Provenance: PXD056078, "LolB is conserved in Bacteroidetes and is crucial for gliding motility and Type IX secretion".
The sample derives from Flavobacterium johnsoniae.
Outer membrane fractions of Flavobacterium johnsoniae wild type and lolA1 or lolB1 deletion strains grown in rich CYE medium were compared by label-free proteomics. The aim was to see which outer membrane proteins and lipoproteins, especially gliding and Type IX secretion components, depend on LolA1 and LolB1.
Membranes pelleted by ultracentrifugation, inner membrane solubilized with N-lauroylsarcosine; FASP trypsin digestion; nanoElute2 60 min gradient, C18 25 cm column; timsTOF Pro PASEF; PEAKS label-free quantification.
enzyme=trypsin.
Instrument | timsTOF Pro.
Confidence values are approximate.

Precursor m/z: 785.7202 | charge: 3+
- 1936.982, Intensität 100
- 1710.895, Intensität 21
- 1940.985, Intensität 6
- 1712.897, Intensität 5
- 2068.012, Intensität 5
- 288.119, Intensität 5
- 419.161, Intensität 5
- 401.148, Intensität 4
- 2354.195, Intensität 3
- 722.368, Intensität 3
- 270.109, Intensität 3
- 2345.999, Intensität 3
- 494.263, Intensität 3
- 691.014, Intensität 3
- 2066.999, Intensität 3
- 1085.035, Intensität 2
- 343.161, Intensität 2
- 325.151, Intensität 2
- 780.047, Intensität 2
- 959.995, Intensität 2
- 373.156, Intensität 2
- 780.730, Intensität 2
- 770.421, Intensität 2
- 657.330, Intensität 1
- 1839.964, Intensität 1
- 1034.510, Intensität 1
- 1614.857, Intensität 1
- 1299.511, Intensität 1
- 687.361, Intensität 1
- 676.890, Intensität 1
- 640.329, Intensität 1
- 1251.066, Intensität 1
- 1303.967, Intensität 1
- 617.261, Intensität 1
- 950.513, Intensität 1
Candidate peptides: {"GETMPEPGLPESFNVLMHELK": "fairly high, 90%"}
Modifications: none
Share of listed intensity explained: 80%
Species: Flavobacterium johnsoniae
Observed mass: 2354.139 Da
Matched peaks:
- 1936.982, Intensität 100 [y17]
- 1710.895, Intensität 21 [y15]
- 1940.985, Intensität 6 [?]
- 1712.897, Intensität 5 [?]
- 2068.012, Intensität 5 [y18]
- 288.119, Intensität 5 [b3]
- 419.161, Intensität 5 [b4]
- 401.148, Intensität 4 [b4-H2O]
- 2354.195, Intensität 3 [?]
- 722.368, Intensität 3 [y12++]
- 270.109, Intensität 3 [b3-H2O]
- 2345.999, Intensität 3 [?]
- 494.263, Intensität 3 [PEPGL internal]
- 691.014, Intensität 3 [?]
- 2066.999, Intensität 3 [?]
- 1085.035, Intensität 2 [y19++]
- 343.161, Intensität 2 [?]
- 325.151, Intensität 2 [?]
- 780.047, Intensität 2 [prec-NH3+++]
- 959.995, Intensität 2 [y17-H2O++]
- 373.156, Intensität 2 [?]
- 780.730, Intensität 2 [?]
- 770.421, Intensität 2 [y6]
- 657.330, Intensität 1 [y5]
- 1839.964, Intensität 1 [y16]
- 1034.510, Intensität 1 [y18++]
- 1614.857, Intensität 1 [?]
- 1299.511, Intensität 1 [?]
- 687.361, Intensität 1 [?]
- 676.890, Intensität 1 [?]
- 640.329, Intensität 1 [?]
- 1251.066, Intensität 1 [?]
- 1303.967, Intensität 1 [?]
- 617.261, Intensität 1 [?]
- 950.513, Intensität 1 [?]